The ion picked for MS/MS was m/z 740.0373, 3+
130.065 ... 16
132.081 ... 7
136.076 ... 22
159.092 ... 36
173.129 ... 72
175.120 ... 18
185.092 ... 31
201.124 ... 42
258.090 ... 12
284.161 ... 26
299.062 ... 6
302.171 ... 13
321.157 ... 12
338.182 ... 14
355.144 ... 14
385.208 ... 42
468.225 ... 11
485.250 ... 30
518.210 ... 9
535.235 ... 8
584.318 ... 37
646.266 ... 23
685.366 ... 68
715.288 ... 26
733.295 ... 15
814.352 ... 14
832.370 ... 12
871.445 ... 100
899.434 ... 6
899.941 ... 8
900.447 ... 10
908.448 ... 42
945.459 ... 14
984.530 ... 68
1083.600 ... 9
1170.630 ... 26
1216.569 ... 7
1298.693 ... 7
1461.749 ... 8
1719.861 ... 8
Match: SLTTPPC(cam)YQSVLWTVFYR, almost certain, 99%
PTMs: carbamidomethylation on C7; Chemical formula: C104H152N24O28S; Theoretical neutral mass: 2217.0929 Da; Error: -1.3 ppm; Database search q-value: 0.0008; Source protein: Carbonic anhydrase 14 (CA14, Q9ULX7); Species: Homo sapiens; Order not shown by the fragments: S1-L2, P5-C7
Fragment annotation:
y1	175.12
y2	338.18
y3	485.25
y4	584.32
y5	685.37
y6	871.45
y7	984.53
y8	1083.60
y9	1170.63
y10	1298.69
y11	1461.75
y14 2+	908.45
b2	201.12
b3	302.17
y2-NH3	321.16
y3-NH3	468.23
y14-H2O 2+	899.43
y14-NH3 2+	899.94
b3-H2O	284.16
b4-H2O	385.21
b11-H2O	1216.57
a2	173.13
internal PC(cam)	258.09
internal PPC(cam)	355.14
internal PPC(cam)Y	518.21
internal PPC(cam)YQ	646.27
internal PPC(cam)YQS	733.30
Imm-Y	136.08
Imm-W	159.09
y14-NH3 2+ iso1	900.45

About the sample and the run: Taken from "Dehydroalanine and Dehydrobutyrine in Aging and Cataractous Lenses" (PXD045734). The sample was obtained from Homo sapiens. Sample conditions: material: lens fiber cells; extract: urea-insoluble fraction. Protein digestion was performed with trypsin. Tandem mass spectra were obtained on Q Exactive by means of HCD fragmentation.